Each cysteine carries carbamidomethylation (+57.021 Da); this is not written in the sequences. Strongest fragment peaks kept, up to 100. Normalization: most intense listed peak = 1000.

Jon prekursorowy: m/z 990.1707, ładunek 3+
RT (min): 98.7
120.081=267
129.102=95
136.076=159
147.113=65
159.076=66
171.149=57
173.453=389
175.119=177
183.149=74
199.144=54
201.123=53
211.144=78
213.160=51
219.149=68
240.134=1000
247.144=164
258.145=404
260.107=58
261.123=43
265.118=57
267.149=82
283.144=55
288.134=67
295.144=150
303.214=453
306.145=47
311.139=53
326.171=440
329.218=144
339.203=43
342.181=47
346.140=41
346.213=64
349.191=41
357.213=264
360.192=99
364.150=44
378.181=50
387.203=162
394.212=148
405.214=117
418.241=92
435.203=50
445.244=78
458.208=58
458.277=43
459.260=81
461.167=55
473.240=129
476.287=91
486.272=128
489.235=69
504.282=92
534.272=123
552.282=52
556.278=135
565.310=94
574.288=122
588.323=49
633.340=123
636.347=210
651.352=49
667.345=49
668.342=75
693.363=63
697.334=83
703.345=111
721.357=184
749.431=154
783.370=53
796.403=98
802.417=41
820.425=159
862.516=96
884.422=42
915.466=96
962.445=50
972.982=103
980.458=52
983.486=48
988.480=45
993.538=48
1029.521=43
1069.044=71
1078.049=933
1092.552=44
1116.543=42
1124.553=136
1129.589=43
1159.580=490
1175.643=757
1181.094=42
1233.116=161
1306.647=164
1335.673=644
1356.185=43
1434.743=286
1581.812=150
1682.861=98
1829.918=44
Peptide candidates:
1. GTVVFFYPLDFTFVCPSEIIAFDKR: near certain, 99%
Calculated monoisotopic mass: 2967.4881 Da
Error: +0.7 ppm
Backbone bonds with an ion: 21 of 24
Source protein: 26 kDa antigen (SMUL_0301, A0AA86DX45)
Residues: 35-59
Measured neutral mass: 2967.490 Da
Residues the ladder does not order: G1-T2, P16-E18
Annotation: 120.081 -> imm. F | 136.076 -> imm. Y | 159.076 -> b2 | 171.149 -> internal VV-CO | 175.119 -> y1 | 183.149 -> internal PL-CO | 199.144 -> internal VV | 201.123 -> internal TV | 211.144 -> internal PL | 219.149 -> internal VF-CO | 240.134 -> b3-H2O | 247.144 -> internal VF | 258.145 -> b3 | 260.107 -> internal VC | 261.123 -> internal YP | 267.149 -> internal FF-CO | 283.144 -> internal FY-CO | 295.144 -> internal FF | 303.214 -> y2 | 311.139 -> internal FY | 326.171 -> internal PLD | 329.218 -> a4 | 339.203 -> b4-H2O | 346.140 -> internal DFT-H2O | 346.213 -> internal VVF | 357.213 -> b4 | 364.150 -> internal DFT | 394.212 -> internal VFF | 418.241 -> y3 | 458.208 -> internal FFY | 473.240 -> internal PLDF | 476.287 -> a5 | 486.272 -> b5-H2O | 489.235 -> internal YPLD | 504.282 -> b5 | 565.310 -> y4 | 574.288 -> internal PLDFT | 588.323 -> y10++ | 633.340 -> b6-H2O | 636.347 -> y5 | 651.352 -> b6 | 668.342 -> y11++ | 721.357 -> internal PLDFTF | 749.431 -> y6 | 796.403 -> b7-H2O | 862.516 -> y7 | 915.466 -> y15++ | 972.982 -> y16++ | 1029.521 -> y17++ | 1069.044 -> y18-H2O++ | 1078.049 -> y18++ | 1159.580 -> y19++ | 1175.643 -> y10 | 1233.116 -> y20++ | 1306.647 -> y21++ | 1335.673 -> y11 | 1356.185 -> y22++ | 1434.743 -> y12 | 1581.812 -> y13 | 1682.861 -> y14 | 1829.918 -> y15

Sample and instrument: The study covers Sulfurospirillum multivorans and Sulfurospirillum cavolei NBRC 109482. Sample details: material: cells; extract: crude extract, short SDS gel cleanup. Proteins were cut into peptides with trypsin. MS2 spectra: HCD, acquired on Orbitrap Fusion.